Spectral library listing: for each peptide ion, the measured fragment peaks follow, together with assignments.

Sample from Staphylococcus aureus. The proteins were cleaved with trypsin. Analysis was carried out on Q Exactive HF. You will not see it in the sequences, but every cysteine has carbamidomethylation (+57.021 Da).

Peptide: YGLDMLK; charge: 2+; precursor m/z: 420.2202
84.081 58 K-NH3 immonium
86.097 133 L/I immonium
91.055 60
104.053 68 M immonium
119.049 94
129.102 69 y1-H2O+
130.086 68 y1-NH3+
136.076 999 Y immonium
143.118 30 int(GL-CO)
147.044 54
147.113 117 y1+
148.076 40
167.053 47
171.113 34 int(GL)
193.097 39 a2+
217.137 28
219.080 22 int(DM-CO)
221.092 41 b2+
229.118 24 int(LD)
242.187 13 y2-H2O+
247.075 37 int(DM)
260.197 87 y2+
286.140 205 int(GLD)
341.182 57
354.202 19
360.159 32 int(LDM)
389.184 13
391.237 47 y3+
399.224 13
417.180 38 int(GLDM)
449.203 11 b4+
502.270 11
506.264 33 y4+
619.348 14 y5+
676.369 44 y6+
Assignment confidence: 0.99

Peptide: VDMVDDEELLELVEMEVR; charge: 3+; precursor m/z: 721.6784
153.627 64
158.093 138 y1-NH3+
171.113 161
175.120 377 y1+
185.165 160 int(LV-CO)
187.108 104 a2+
201.123 131 int(VE-CO)
213.160 106 int(LV)
215.103 161 b2+
215.139 329 int(EL-CO)
219.080 82
229.119 152 int(VE)
231.062 75 int(DD)
243.134 389 int(EL)
257.161 99 y2-NH3+
259.093 69 int(EE)
261.091 97 int(EM)
274.188 664 y2+
284.196 83
303.539 149
303.560 162
335.217 66
342.202 95 int(ELV)
346.143 358 b3+
347.230 75
360.103 171 int(DDE)
369.385 77
372.176 81 int(EEL)
374.118 126 int(DEE)
380.315 246
403.230 132 y3+
413.241 92
461.206 105
489.146 170 int(DDEE)
533.033 71
534.271 538 y4+
571.302 81
645.302 87 y5-H2O+
663.313 880 y5+
665.311 93
676.389 105
715.313 91
717.411 80
762.381 999 y6+
767.204 87
792.774 71
833.217 72
834.281 70
835.285 112
846.492 185
875.466 642 y7+
917.530 284
933.352 206 b8+
1004.511 536 y8+
1046.440 123 b9+
1060.444 77
1117.586 202 y9+
1159.657 102
1573.964 87
1628.304 77
Assignment confidence: 0.99